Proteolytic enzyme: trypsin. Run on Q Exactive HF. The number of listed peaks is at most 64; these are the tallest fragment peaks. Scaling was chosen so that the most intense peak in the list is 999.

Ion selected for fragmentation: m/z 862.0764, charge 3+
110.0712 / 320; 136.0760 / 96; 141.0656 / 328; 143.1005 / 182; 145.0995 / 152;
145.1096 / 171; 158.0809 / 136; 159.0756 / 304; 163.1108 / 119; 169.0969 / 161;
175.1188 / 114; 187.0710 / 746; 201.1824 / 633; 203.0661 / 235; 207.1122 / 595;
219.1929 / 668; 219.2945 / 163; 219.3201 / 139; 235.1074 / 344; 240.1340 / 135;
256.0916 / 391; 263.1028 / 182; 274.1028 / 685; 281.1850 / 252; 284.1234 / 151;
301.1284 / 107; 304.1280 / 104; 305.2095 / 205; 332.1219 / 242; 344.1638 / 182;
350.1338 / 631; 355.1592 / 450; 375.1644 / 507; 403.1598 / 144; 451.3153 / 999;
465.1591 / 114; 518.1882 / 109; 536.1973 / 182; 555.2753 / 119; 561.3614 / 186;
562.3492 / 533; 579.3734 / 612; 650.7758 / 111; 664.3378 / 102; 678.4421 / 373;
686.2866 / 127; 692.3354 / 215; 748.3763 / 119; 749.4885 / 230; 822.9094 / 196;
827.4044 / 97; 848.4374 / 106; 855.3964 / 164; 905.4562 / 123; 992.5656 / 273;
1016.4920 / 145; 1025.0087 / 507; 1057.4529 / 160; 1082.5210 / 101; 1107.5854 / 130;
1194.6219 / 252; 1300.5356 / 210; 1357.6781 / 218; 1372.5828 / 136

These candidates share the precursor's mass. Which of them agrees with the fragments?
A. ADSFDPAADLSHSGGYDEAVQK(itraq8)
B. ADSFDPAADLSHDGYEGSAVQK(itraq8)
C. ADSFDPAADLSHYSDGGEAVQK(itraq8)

Candidate C. Match counts for b and y ions: 12 for A, 11 for B and 14 for C.

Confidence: high
Assigned peaks: 110.0712 Imm-H, 136.0760 Imm-Y, 159.0756 a2, 169.0969 PA internal, 187.0710 b2, 203.0661 DS internal, 207.1122 SF-CO internal, 235.1074 SF internal, 240.1340 PAA internal, 256.0916 b3-H2O, 263.1028 FD internal, 274.1028 b3, 284.1234 DPA internal, 301.1284 HY internal, 305.2095 intact tag, 332.1219 DSF-H2O internal, 350.1338 DSF internal, 355.1592 DPAA internal, 403.1598 b4-H2O, 451.3153 y1, 465.1591 DSFD internal, 518.1882 b5-H2O, 536.1973 b5, 555.2753 PAADLS internal, 561.3614 y2-H2O, 562.3492 y2-NH3, 579.3734 y2, 678.4421 y3, 749.4885 y4, 905.4562 y14++, 992.5656 y7, 1016.4920 y17-NH3++, 1025.0087 y17++, 1082.5210 y18++, 1107.5854 y8, 1194.6219 y9, 1357.6781 y10, 1372.5828 b13-H2O